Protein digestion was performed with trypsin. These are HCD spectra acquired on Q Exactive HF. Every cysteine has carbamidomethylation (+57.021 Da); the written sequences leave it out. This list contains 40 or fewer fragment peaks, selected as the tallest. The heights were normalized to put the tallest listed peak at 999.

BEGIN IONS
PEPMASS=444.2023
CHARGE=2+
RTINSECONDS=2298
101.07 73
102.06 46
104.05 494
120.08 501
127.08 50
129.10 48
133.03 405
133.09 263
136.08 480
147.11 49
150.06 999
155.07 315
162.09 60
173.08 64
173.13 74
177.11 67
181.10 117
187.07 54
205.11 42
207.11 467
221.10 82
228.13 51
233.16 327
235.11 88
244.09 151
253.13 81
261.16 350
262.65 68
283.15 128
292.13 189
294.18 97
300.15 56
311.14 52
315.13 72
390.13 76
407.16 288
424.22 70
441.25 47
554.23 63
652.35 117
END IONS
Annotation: y1 = 150.06 | imm(F) = 120.08 | imm(M) = 104.05 | imm(Y) = 136.08 | b2 = 261.16 | a2 = 233.16 | int(YQD) = 407.16 | int(YQ) = 292.13 | int(QD) = 244.09 | int(FY-CO) = 283.15 | y2 = 221.10 | imm(Q) = 101.07 | int(QDA) = 315.13 | b3 = 424.22 | int(FYQD) = 554.23 | int(DA) = 187.07 | int(FY) = 311.14
Candidates:
#1 IFYQDAM 90%
Mods: none
Monoisotopic mass: 886.3895 Da
Precursor mass error: +0.6 ppm
Cleavages seen: 4 of 6
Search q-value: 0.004
Measured neutral mass: 886.390 Da
Order not shown by the fragments: I1-F2, Q4-D5